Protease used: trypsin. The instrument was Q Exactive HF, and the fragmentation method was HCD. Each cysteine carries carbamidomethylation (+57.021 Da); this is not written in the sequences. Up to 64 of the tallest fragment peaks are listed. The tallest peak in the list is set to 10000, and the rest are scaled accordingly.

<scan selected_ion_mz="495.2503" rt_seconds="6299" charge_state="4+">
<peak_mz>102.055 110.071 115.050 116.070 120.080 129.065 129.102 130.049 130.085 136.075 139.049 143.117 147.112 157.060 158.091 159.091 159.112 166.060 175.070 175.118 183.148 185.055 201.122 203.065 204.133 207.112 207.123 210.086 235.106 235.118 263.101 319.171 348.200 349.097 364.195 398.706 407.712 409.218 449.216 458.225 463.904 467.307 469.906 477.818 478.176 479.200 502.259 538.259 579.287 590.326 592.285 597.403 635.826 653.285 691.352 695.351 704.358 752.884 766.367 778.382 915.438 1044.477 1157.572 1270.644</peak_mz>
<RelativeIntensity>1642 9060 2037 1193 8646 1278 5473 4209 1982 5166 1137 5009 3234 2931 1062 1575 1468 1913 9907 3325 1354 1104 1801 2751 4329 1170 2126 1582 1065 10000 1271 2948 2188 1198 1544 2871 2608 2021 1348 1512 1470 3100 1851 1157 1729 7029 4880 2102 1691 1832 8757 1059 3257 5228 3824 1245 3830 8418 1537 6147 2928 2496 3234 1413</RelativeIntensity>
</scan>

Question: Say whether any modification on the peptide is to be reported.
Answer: No.

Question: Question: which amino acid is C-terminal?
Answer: R (arginine).

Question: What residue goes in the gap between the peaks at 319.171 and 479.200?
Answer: The gap comes to 160.029. The residue that fits is cysteine (C) with carbamidomethylation, residue mass 160.031.

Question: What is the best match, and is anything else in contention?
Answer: DSTGIPHILEHSVLCGSR
Estimated confidence: high

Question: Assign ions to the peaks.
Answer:
102.055 imm(E)
110.071 imm(H)
158.091 y1-NH3
175.070 a2
175.118 y1
185.055 b2-H2O
203.065 b2
207.123 internal PH-CO
235.118 internal PH
319.171 y3
348.200 internal IPH
449.216 y8-H2O++
458.225 y8++
469.906 y12+++
479.200 y4
502.259 y13+++
579.287 y10++
590.326 internal PHILE
592.285 y5
635.826 y11++
691.352 y6
695.351 y12-H2O++
704.358 y12++
752.884 y13++
778.382 y7
915.438 y8
1044.477 y9
1157.572 y10
1270.644 y11